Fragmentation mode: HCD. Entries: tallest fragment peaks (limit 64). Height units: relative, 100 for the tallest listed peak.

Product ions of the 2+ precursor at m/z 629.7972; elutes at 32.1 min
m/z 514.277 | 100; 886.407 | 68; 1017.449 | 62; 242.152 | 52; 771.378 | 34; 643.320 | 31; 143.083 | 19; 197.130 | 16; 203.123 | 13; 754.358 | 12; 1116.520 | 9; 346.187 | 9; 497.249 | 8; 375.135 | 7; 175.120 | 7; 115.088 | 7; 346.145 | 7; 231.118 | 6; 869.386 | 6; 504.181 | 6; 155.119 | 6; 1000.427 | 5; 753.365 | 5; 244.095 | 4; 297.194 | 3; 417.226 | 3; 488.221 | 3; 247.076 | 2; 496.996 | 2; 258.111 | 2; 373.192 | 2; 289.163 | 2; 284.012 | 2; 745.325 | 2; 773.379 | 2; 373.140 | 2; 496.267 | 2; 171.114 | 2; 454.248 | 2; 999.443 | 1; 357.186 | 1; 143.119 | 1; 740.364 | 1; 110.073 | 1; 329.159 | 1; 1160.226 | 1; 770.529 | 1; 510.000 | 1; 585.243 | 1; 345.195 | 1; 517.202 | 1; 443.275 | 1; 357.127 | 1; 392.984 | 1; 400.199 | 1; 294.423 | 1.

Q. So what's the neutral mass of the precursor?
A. The m/z less the proton mass (1.00728), all multiplied by 2, is 1257.580 Da.

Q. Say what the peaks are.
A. a1 (115.09); b1 (143.08); y1 (175.12); VM-CO internal (203.12); VM internal (231.12); b2 (242.15); DQ internal (244.10); MD internal (247.08); QE internal (258.11); y2 (289.16); y3-NH3 (329.16); a3 (345.20); VMD internal (346.15); y3 (346.19); DQE internal (373.14); b3 (373.19); MDQ internal (375.14); y4-NH3 (400.20); y4 (417.23); b4 (488.22); y5-NH3 (497.25); MDQE internal (504.18); y5 (514.28); y6 (643.32); b6 (745.33); y7-H2O (753.37); y7-NH3 (754.36); y7 (771.38); y8-NH3 (869.39); y8 (886.41); y9-H2O (999.44); y9-NH3 (1000.43); y9 (1017.45); y10 (1116.52)

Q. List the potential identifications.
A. [Carbamyl]-VVMDQEPAGNR
Estimated confidence: very high

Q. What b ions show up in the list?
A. b1, b2, b3, b4 and b6.

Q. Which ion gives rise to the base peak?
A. m/z 514.277 is y5: the last 5 residues (PAGNR), charge 1+.

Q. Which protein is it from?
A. Killer cell immunoglobulin-like receptor 2DL3 (KIR2DL3, P43628), residues 276 to 286; it is shared, with other genes numbering 1.